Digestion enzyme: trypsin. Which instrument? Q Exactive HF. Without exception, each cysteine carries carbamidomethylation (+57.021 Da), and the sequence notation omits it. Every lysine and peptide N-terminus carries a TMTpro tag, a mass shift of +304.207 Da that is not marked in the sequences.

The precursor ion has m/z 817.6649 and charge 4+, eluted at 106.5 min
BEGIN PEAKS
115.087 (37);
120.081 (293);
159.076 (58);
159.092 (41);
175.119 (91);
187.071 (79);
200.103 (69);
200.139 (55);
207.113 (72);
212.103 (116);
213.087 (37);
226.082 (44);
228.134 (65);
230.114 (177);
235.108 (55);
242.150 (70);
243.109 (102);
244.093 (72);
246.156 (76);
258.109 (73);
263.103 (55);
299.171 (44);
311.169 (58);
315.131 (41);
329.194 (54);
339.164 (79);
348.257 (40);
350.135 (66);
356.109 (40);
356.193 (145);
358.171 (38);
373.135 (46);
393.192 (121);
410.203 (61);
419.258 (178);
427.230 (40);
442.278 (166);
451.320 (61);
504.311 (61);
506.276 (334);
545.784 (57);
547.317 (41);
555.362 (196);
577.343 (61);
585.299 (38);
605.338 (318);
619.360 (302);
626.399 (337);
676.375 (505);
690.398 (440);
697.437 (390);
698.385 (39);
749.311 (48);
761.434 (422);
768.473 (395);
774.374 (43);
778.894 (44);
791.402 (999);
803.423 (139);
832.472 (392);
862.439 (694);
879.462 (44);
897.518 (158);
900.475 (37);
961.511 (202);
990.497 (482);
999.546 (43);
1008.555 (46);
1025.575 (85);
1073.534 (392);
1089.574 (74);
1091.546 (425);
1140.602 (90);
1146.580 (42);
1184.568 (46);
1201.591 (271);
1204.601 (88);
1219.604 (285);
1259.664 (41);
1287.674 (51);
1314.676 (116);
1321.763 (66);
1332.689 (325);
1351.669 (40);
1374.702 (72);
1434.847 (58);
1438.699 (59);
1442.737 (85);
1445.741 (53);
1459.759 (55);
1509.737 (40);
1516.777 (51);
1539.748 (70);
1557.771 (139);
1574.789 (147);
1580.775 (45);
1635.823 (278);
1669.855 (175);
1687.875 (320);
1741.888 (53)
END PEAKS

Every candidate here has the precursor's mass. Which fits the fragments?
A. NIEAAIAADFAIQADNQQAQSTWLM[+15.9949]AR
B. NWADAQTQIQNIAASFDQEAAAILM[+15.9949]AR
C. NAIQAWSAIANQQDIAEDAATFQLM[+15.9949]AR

Candidate B.

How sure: 0.99
Marked peaks: 120.081 (immonium F); 159.076 (internal-AS); 159.092 (immonium W); 175.119 (y1); 187.071 (internal-AD); 200.103 (internal-AQ); 200.139 (internal-NI-CO); 207.113 (internal-SF-CO); 212.103 (internal-QT-H2O); 228.134 (internal-NI); 230.114 (internal-QT); 235.108 (internal-SF); 242.150 (internal-QI); 243.109 (internal-QN); 244.093 (internal-DQ); 246.156 (y2); 258.109 (internal-QE); 263.103 (internal-FD); 299.171 (internal-NIA); 315.131 (internal-DAQ); 329.194 (y3-CH4SO); 350.135 (internal-SFD); 356.193 (internal-IQN); 358.171 (internal-QTQ); 373.135 (internal-DQE); 393.192 (y3); 419.258 (b1); 427.230 (internal-QNIA); 442.278 (y4-CH4SO); 506.276 (y4); 555.362 (y5-CH4SO); 577.343 (a2); 605.338 (b2); 619.360 (y5); 626.399 (y6-CH4SO); 676.375 (b3); 690.398 (y6); 697.437 (y7-CH4SO); 761.434 (y7); 768.473 (y8-CH4SO); 774.374 (b4-NH3); 791.402 (b4); 832.472 (y8); 862.439 (b5); 897.518 (y9-CH4SO); 961.511 (y9); 990.497 (b6); 1025.575 (y10-CH4SO); 1073.534 (b7-H2O); 1089.574 (y10); 1091.546 (b7); 1140.602 (y11-CH4SO); 1201.591 (b8-H2O); 1204.601 (y11); 1219.604 (b8); 1287.674 (y12-CH4SO); 1314.676 (b9-H2O); 1332.689 (b9); 1351.669 (y12); 1374.702 (y13-CH4SO); 1438.699 (y13); 1442.737 (b10-H2O); 1445.741 (y14-CH4SO); 1509.737 (y14); 1516.777 (y15-CH4SO); 1557.771 (b11-NH3); 1574.789 (b11); 1580.775 (y15); 1669.855 (b12-H2O); 1687.875 (b12); 1741.888 (b13-NH3)